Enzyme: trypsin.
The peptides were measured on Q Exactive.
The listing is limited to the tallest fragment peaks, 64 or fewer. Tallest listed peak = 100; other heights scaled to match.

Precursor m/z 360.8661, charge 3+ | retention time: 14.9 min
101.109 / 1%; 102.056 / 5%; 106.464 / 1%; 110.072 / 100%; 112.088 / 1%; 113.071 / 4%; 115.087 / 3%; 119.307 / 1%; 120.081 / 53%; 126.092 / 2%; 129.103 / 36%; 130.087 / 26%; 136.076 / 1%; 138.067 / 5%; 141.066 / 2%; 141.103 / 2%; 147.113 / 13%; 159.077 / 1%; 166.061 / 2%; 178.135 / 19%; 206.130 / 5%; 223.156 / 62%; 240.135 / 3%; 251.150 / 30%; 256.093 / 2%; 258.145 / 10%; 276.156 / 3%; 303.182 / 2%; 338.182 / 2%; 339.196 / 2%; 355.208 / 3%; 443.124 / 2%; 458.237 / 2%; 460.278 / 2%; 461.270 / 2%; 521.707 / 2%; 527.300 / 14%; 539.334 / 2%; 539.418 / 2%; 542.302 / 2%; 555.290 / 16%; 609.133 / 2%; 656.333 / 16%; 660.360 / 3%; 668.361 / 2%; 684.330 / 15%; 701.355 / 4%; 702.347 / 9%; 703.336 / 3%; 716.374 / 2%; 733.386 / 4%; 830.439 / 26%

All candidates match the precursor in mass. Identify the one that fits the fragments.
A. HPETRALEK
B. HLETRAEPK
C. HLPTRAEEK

C, HLPTRAEEK.

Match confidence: 0.99
What each peak is:
102.056: imm(E)
110.072: imm(H)
112.088: imm(R-NH3)
129.103: y1-H2O
130.087: y1-NH3
147.113: y1
223.156: a2
251.150: b2
258.145: y2-H2O
276.156: y2
303.182: b5 2+
355.208: internal-PTR
458.237: internal-TRAE
555.290: internal-PTRAE
684.330: internal-PTRAEE
733.386: y6
830.439: y7